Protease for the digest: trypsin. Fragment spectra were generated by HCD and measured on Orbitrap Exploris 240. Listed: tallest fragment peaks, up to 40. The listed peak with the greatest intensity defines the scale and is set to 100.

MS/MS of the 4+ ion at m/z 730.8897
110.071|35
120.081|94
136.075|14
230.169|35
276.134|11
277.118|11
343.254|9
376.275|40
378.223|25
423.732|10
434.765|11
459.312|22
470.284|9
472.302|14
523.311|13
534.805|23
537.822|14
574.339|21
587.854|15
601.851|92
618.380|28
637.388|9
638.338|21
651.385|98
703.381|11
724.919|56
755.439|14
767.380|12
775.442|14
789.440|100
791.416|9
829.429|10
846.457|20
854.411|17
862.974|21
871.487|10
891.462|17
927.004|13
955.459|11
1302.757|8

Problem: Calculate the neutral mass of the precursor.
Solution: 2919.530 Da. Working: subtract the proton mass 1.00728 from the m/z, then multiply by 4.

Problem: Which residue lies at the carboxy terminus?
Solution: Lysine, symbol K.

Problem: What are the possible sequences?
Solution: [TMT6plex]-IK[TMT6plex]ENMQVFEFQLTSEDM[Oxidation]K[TMT6plex]
Reliability: 99%

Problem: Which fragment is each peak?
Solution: 120.081 -> imm(F), 230.169 -> intact tag, 276.134 -> internal FQ, 277.118 -> internal FE, 343.254 -> b1, 376.275 -> y1, 459.312 -> y2-CH4SO, 472.302 -> b4++, 523.311 -> y2, 537.822 -> b5++, 574.339 -> y3-CH4SO, 601.851 -> b6++, 638.338 -> y3, 651.385 -> b7++, 703.381 -> y4-CH4SO, 724.919 -> b8++, 767.380 -> y4, 789.440 -> b9++, 854.411 -> y5, 862.974 -> b10++, 891.462 -> y6-CH4SO, 927.004 -> b11++, 955.459 -> y6

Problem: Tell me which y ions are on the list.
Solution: y1, y2, y3, y4, y5 and y6.

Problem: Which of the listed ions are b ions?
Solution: b1, b4, b5, b6, b7, b8, b9, b10 and b11.